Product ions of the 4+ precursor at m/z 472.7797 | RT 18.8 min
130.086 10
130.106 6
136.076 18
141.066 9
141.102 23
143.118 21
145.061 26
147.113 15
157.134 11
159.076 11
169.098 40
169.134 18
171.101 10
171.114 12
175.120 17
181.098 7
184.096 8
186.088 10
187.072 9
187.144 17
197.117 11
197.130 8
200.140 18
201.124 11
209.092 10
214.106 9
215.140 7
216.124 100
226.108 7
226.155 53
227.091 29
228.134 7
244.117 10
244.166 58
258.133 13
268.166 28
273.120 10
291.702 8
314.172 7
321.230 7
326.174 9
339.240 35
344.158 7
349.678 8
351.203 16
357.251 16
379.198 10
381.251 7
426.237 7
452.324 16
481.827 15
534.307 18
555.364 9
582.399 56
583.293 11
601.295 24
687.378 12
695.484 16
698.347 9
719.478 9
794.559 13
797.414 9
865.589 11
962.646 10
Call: SGQAKEPVEPAVLPKLPK (prob. 99%)
Modifications: none
Elemental formula: C86H146N22O25
Calculated mass: 1887.0829 Da
Cleavages seen: 14 of 17
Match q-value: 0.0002
Organism: Nitrospira moscoviensis
Precursor neutral mass: 1887.090 Da
Order not shown by the fragments: S1-G2, K5-E6, P14-K15
Peak labels: y2 (244.166), y5 (582.399), y2-H2O (226.155), y3-H2O (339.240), int(PAV) (268.166), b2 (145.061), b6 (601.295), y6 (695.484), int(LPKL) (452.324), y3 (357.251), y9++ (481.827), y1 (147.113), y7 (794.559), y8 (865.589), y9 (962.646), b3 (273.120), y1-NH3 (130.086), b8 (797.414), int(EPV) (326.174), b7 (698.347), y5++ (291.702), b7++ (349.678), b4 (344.158), int(AKEP) (426.237), int(PAVL) (381.251)

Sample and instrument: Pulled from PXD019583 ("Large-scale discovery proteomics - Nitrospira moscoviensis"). The origin of the sample is Nitrospira moscoviensis. Sample details: strain: M-1; genome: NZ_CP011801.1; material: cells; medium: NOB mineral salts medium with nitrite; setting: membrane bioreactor, steady state; extract: membrane protein fraction (DDM solubilised). Digestion protease: trypsin. The mass spectrometer used for acquisition was Q Exactive.